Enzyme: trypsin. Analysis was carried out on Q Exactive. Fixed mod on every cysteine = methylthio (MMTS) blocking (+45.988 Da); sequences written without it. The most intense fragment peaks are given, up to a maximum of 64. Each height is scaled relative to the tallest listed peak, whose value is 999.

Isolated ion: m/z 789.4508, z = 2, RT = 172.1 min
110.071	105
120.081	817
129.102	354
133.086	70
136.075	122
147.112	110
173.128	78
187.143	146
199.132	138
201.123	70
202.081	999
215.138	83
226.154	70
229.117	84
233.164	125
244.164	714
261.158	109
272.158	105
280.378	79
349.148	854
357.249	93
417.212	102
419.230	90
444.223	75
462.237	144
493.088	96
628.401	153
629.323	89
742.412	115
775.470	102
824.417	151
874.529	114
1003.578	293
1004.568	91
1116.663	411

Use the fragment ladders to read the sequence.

Since the precursor at m/z 789.4508 has charge 2+, its neutral mass is 1576.887 Da.

y series, read from the C-terminus, beginning at water plus a proton (19.018):
y1 147.112: +128.094 = K
y2 244.164: +97.052 = P
y3 357.249: +113.085 = L/I
y 628.401: +271.152 = a stretch that the mass alone does not identify
y 775.470: +147.069 = F
y 874.529: +99.059 = V
y 1003.578: +129.049 = E
y 1116.663: +113.085 = L/I
Taking the last y ion from MH+ leaves 461.23 = a stretch that the mass alone does not identify

b ladder, read from the N-terminal end, beginning with a proton (1.007):
b2 202.081: +201.074 = possibly N + S
b3 349.148: +147.067 = F
b4 462.237: +113.089 = L/I

These singly charged ions give only part of the sequence: <gap 201.074>FLLEVF<gap 271.152>LPK. I and L are not distinguished.

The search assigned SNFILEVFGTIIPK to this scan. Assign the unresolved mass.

201.074 Da is SN, whose residues add up to 201.075.
271.152 Da is GTI, whose residues add up to 271.153.
Whole peptide: calculated 1576.886 Da, measured 1576.887.

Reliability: 0.99
Fragment assignments:
m/z 120.081: immonium F
m/z 129.102: y1-H2O
m/z 147.112: y1
m/z 187.143: int. TI-CO
m/z 201.123: int. EV-CO
m/z 202.081: b2
m/z 215.138: int. TI
m/z 226.154: y2-H2O
m/z 229.117: int. EV
m/z 233.164: int. FI-CO
m/z 244.164: y2
m/z 261.158: int. FI
m/z 272.158: int. GTI
m/z 349.148: b3
m/z 357.249: y3
m/z 419.230: int. FGTI
m/z 444.223: b4-H2O
m/z 462.237: b4
m/z 628.401: y6
m/z 775.470: y7
m/z 874.529: y8
m/z 1003.578: y9
m/z 1116.663: y10